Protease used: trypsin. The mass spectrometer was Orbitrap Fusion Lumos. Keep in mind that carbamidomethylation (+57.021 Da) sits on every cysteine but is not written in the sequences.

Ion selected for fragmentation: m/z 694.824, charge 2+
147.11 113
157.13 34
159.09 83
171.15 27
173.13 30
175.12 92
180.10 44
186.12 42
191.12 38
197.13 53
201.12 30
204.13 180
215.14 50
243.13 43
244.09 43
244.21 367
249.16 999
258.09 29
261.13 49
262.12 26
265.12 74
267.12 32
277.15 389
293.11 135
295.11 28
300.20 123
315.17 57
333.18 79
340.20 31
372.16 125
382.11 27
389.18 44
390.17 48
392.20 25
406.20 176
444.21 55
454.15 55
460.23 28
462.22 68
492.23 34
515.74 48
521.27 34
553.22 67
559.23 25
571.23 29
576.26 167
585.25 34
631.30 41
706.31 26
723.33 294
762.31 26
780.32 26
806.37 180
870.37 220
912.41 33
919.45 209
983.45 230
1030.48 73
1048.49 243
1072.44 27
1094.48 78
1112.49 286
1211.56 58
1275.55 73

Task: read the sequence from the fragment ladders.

Precursor neutral mass is 1387.633 Da (m/z 694.824, charge state 2+).

y ions: C-terminus first, starting mass water plus a proton (19.018):
y1 147.11: +128.09 = K
y2 204.13: +57.02 = G
y3 333.18: +129.05 = E
y4 462.22: +129.04 = E
y5 576.26: +114.04 = N
y6 723.33: +147.07 = F
y7 870.37: +147.04 = M(+15.99)
y8 983.45: +113.08 = L/I
y9 1112.49: +129.04 = E
y10 1275.55: +163.06 = Y
Last y -> MH+ (whole peptide): 113.09 = L/I

From the N-terminus, the b series, with one proton (1.007) as its origin:
b2 277.15: +276.14 = a gap that fits L/I + Y (order open)
b3 406.20: +129.05 = E

The spectrum is assigned to LYELM[Oxidation]FNEEGK, calculated mass 1387.633 Da. The mass differences alone cannot distinguish L from I.

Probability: 99%
Matched peaks:
- 147.11: y1
- 204.13: y2
- 333.18: y3
- 462.22: y4
- 576.26: y5
- 723.33: y6
- 870.37: y7
- 983.45: y8
- 492.23: y8^2+
- 1112.49: y9
- 1275.55: y10
- 277.15: b2
- 406.20: b3
- 186.12: y2-18
- 315.17: y3-18
- 444.21: y4-18
- 559.23: y5-17
- 706.31: y6-17
- 806.37: y7-64
- 919.45: y8-64
- 460.23: y8-64^2+
- 1048.49: y9-64
- 1094.48: y9-18
- 1211.56: y10-64
- 249.16: a2
- 215.14: internal EL-28
- 243.13: internal EL
- 244.09: internal NE
- 261.13: internal LM[Oxidation]
- 262.12: internal FN
- 265.12: internal YE-28
- 267.12: internal M[Oxidation]F-28
- 293.11: internal YE
- 295.11: internal M[Oxidation]F
- 372.16: internal ELM[Oxidation]-18
- 390.17: internal ELM[Oxidation]